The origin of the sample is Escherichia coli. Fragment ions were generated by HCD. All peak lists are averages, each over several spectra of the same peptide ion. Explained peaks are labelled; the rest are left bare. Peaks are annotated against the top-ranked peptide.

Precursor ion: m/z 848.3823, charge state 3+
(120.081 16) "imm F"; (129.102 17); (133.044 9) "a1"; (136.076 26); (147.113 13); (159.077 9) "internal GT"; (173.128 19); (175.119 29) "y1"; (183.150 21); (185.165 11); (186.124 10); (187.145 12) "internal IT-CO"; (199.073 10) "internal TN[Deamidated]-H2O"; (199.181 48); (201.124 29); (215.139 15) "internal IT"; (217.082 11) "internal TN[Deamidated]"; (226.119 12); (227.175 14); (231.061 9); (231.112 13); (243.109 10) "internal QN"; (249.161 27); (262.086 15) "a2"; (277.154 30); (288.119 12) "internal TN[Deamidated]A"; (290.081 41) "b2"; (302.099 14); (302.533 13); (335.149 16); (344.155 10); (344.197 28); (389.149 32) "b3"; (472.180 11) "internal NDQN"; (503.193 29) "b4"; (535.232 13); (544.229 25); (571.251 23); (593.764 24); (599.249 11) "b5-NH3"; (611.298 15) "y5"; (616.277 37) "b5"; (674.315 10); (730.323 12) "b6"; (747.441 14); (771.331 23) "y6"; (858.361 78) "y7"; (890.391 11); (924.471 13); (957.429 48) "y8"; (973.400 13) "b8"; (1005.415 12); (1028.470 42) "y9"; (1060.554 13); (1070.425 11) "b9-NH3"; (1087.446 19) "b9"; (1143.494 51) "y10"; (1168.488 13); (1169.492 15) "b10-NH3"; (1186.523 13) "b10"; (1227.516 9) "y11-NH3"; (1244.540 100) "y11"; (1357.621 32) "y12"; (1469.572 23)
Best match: C[Carbamidomethyl]EVNINDQNVITN[Deamidated]AVSC[Carbamidomethyl]GTMFR [near certain]
Formula: C103H167N31O38S3
Calculated monoisotopic mass: 2542.1250 Da
Explained intensity: 58%
Bonds covered: 16 of 21
Source protein: Hydrogenase-1 large chain (hyaB, P0ACD8)
Location: 33-54
Protein's organism: Escherichia coli
Residues whose order the peaks leave open: C1-E2, D7-Q8, G18-F21